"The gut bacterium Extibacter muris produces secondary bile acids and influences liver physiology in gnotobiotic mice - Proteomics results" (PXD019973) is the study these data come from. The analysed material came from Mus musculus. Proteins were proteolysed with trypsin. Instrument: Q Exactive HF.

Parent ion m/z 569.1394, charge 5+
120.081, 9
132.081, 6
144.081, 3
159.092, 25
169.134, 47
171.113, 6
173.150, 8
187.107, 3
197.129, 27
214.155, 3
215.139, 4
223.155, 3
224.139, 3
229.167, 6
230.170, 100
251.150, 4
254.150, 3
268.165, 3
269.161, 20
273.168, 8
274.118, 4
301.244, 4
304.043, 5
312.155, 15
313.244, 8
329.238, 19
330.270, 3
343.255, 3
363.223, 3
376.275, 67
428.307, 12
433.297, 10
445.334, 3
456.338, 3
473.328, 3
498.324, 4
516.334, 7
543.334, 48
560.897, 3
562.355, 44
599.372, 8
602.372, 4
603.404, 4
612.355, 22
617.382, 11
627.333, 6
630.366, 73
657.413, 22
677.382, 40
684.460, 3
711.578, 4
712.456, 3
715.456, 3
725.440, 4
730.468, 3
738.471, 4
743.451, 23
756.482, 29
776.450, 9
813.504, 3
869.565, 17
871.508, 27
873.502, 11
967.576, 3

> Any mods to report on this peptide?
Yes. The peptide carries the following: a TMT 6/10/11-plex tag on the N-terminus, a TMT 6/10/11-plex tag on K11 and a TMT 6/10/11-plex tag on K20.

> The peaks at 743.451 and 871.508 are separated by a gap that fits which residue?
The gap amounts to 128.057; the matching residue is glutamine (Q) at residue mass 128.059.

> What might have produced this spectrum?
  [TMT6plex]-VVDSLQLTGTK[TMT6plex]PVATPVDWK[TMT6plex] [confident]

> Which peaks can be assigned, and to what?
159.092: imm(W), 169.134: PV-28 internal, 171.113: VA internal, 197.129: PV internal, 215.139: LT internal, 230.170: intact tag, 268.165: PVA internal, 273.168: y2-17(2+), 301.244: a1, 312.155: PVD internal, 329.238: b1, 376.275: y1, 428.307: b2, 498.324: GTK[TMT6plex]-18 internal, 516.334: GTK[TMT6plex] internal, 543.334: b3, 562.355: y2, 602.372: a4, 612.355: b4-18, 617.382: TGTK[TMT6plex] internal, 630.366: b4, 677.382: y3, 715.456: a5, 725.440: b5-18, 743.451: b5, 776.450: y4, 871.508: b6, 873.502: y5